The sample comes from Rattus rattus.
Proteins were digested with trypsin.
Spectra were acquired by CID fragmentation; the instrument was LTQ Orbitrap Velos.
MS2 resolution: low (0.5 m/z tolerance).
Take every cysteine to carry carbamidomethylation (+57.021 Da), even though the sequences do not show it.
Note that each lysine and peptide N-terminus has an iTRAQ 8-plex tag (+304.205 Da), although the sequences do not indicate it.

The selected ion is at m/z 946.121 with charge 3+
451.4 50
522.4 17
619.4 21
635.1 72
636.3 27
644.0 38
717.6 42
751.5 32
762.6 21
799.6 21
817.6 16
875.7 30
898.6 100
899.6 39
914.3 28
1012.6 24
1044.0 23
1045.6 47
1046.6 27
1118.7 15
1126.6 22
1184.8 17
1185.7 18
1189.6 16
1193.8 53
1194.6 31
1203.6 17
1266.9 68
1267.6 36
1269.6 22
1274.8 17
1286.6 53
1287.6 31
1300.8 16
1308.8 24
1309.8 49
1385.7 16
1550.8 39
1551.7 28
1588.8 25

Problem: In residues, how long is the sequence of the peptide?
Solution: The peptide is 19 residues long.

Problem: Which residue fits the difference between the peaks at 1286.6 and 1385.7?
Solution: The step is 99.1; valine (V) has residue mass 99.1 and matches it.

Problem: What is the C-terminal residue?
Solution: K = lysine.

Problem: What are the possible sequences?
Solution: AM[+15.9949]EFVFGTTFVCNNM[+15.9949]DNAK
Certainty: 99%

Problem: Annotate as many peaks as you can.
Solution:
m/z 451.4: y1 +K
m/z 522.4: y2 +A
m/z 751.5: y4 +DN
m/z 1012.6: y6 +NM[+15.9949]
m/z 1126.6: y7 +N
m/z 1286.6: y8 +C
m/z 1385.7: y9 +V
m/z 817.6: y11++ +TF
m/z 799.6: b4
m/z 1045.6: b6 +VF
m/z 1203.6: b8 +GT
m/z 1550.8: b11 +TFV
m/z 1193.8: b18++
m/z 619.4: y3-NH3
m/z 1269.6: y8-NH3
m/z 1185.7: b8-H2O
m/z 717.6: b10-H2O++
m/z 1184.8: b18-H2O++
m/z 644.0: b9-H2O++ or y8++
m/z 898.6: y5 or b5
m/z 1046.6: b6 M+1
m/z 1287.6: y8 M+1
m/z 1551.7: b11 M+1